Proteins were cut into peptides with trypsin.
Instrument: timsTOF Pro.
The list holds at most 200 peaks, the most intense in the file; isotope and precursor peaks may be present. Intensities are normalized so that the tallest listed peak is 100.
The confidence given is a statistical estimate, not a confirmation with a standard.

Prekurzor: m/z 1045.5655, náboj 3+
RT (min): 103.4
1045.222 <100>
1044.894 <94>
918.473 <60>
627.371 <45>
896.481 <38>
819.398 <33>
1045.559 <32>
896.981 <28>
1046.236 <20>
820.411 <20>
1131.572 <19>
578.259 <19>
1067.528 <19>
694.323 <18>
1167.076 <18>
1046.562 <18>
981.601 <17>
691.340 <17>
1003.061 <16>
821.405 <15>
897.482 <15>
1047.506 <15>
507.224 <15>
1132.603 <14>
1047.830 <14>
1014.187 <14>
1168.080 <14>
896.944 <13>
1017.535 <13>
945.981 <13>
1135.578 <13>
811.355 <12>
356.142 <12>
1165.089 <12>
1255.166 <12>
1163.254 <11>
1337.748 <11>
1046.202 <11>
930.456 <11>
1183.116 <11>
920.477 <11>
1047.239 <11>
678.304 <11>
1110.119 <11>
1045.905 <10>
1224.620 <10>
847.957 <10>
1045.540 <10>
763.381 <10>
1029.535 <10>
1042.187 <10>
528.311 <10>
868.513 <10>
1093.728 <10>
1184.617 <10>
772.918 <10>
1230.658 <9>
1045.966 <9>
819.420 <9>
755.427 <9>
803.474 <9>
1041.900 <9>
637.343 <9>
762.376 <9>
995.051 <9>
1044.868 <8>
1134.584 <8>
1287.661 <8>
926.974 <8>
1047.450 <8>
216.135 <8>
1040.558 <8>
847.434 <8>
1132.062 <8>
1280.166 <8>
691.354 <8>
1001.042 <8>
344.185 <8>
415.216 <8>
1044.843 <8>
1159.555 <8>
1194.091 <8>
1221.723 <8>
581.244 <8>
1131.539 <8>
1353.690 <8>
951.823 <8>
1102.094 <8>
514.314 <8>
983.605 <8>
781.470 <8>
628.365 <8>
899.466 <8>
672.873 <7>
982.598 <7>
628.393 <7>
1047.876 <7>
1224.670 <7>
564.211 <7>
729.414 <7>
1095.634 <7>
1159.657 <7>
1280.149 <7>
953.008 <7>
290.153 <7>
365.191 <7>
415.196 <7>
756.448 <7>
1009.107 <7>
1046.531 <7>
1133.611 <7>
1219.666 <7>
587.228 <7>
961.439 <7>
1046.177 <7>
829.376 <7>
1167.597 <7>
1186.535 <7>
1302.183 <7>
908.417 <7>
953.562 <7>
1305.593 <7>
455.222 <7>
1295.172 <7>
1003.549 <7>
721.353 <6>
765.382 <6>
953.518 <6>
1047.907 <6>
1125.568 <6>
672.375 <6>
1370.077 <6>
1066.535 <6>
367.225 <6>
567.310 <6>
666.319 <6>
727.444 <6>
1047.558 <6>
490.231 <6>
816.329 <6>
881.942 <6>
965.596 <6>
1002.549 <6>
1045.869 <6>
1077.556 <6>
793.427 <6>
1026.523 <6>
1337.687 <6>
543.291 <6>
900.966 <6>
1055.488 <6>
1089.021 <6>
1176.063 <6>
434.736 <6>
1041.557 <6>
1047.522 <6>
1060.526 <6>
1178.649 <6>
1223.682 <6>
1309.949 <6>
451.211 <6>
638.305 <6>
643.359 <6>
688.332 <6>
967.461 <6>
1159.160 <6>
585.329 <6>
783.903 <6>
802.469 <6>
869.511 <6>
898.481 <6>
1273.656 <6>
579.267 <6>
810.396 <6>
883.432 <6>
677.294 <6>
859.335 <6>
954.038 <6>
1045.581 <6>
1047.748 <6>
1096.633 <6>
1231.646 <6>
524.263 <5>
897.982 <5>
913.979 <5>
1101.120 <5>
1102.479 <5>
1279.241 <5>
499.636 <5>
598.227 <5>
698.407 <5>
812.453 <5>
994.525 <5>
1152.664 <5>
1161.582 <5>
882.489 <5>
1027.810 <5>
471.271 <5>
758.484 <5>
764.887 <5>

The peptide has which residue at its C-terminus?
Lysine (K).

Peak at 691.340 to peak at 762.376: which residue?
The interval measures 71.036 and matches alanine (A), residue mass 71.037.

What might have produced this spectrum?
TLEALVQLLNNQPEEVLVNVVGALAEC[Carbamidomethyl]AK, 0.99

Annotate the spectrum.
344.185,b3
356.142,internal PEE
415.216,b4
507.224,y4
528.311,b5
578.259,y5
579.267,y5 M+1
627.371,b6
672.375,y13(2+)
672.873,y13(2+) M+1
691.340,y6
755.427,b7
762.376,y7
819.398,y8
868.513,b8
869.511,b8 M+1
899.466,y17(2+)
918.473,y9
981.601,b9
982.598,b9 M+1
983.605,b9 M+2
1017.535,y10
1045.559,prec(3+)
1077.556,y20(2+)
1095.634,b10
1096.633,b10 M+1
1125.568,y21-NH3(2+)
1131.572,y11
1230.658,y12
1295.172,y24-H2O(2+)
1337.748,b12